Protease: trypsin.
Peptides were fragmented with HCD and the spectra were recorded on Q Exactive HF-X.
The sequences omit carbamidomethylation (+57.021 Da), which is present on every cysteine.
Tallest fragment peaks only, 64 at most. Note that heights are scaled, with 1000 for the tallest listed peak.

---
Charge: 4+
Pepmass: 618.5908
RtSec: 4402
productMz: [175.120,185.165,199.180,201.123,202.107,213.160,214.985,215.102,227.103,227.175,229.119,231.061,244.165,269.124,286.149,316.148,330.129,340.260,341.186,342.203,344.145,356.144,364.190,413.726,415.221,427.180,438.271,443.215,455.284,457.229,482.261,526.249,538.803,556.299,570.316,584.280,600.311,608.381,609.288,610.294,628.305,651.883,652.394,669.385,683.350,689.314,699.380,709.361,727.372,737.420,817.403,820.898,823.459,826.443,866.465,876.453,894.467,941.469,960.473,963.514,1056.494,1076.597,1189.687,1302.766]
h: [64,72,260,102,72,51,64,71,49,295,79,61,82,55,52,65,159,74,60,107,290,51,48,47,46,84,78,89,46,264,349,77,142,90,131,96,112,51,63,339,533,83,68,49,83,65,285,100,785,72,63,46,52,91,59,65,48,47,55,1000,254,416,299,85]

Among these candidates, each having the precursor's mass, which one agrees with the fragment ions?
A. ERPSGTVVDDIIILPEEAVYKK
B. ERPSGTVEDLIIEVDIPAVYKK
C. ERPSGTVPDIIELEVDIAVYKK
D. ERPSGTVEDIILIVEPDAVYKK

Option A. In terms of matched b and y ions, the counts are 20 for A, 6 for B, 6 for C and 7 for D.

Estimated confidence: firm
Interpreted peaks:
y(3) 438.271
y(5) 608.381
y(6) 737.420
y(7) 866.465
y(8) 963.514
y(8)++ 482.261
y(9) 1076.597
y(9)++ 538.803
y(10) 1189.687
y(11) 1302.766
y(11)++ 651.883
y(14)++ 823.459
b(2) 286.149
b(6) 628.305
b(7) 727.372
b(7)++ 364.190
b(8) 826.443
b(8)++ 413.726
b(9) 941.469
b(10) 1056.494
b(2)-NH3 269.124
b(6)-H2O 610.294
b(7)-H2O 709.361
a(6) 600.311
a(7) 699.380
internal II-CO 199.180
internal TV 201.123
internal VD 215.102
internal PE 227.103
internal II 227.175
internal DI 229.119
internal DD 231.061
internal VDD 330.129
internal III 340.260
internal DII 342.203
internal DDI 344.145
internal PEE 356.144
internal TVVD 415.221
internal PEEA 427.180
internal VDDI 443.215
internal DIII 455.284
internal DDII 457.229
internal PEEAV 526.249
internal PEEAVY 689.314